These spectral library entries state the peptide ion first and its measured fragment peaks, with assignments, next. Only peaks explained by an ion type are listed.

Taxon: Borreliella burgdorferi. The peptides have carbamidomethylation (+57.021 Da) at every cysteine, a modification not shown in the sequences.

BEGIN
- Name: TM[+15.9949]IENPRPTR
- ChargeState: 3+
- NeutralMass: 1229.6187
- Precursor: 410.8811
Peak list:
491.776: 10000 y8(2+)
533.295: 4099 y9-64(2+)
435.234: 3513 y7(2+)
370.712: 2318 y6(2+)
86.096: 2057 immonium L/I
565.293: 1591 y9(2+)
389.548: 1429 parent-64(3+)
373.220: 1423 y3
175.119: 1329 y1
185.092: 1276 b2-64
313.690: 1052 y5(2+)
609.348: 1016 y5-17
723.392: 961 y6-17
249.090: 757 b2
852.432: 659 y7-17
243.134: 563 IE internal
362.200: 561 y6-17(2+)
215.139: 527 IE-28 internal
102.055: 471 immonium E
426.229: 449 y7-18(2+)
305.177: 396 y5-17(2+)
112.087: 336 immonium R-17
231.080: 328 b2-18
END
Confidence: confident, 99%

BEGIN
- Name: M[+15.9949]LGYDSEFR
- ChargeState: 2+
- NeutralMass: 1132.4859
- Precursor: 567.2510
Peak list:
873.375: 10000 y7
233.132: 5776 a2
538.263: 3452 y4
653.290: 2355 y5
322.188: 1873 y2
816.354: 1815 y6
986.459: 1678 y8
261.127: 1587 b2
120.081: 899 immonium F
532.242: 599 b5-64
535.253: 594 parent-64(2+)
175.119: 582 y1
318.149: 579 b3
86.097: 566 immonium L/I
197.129: 474 b2-64
305.161: 406 y2-17
451.230: 346 y3
END
Confidence: confident, 99%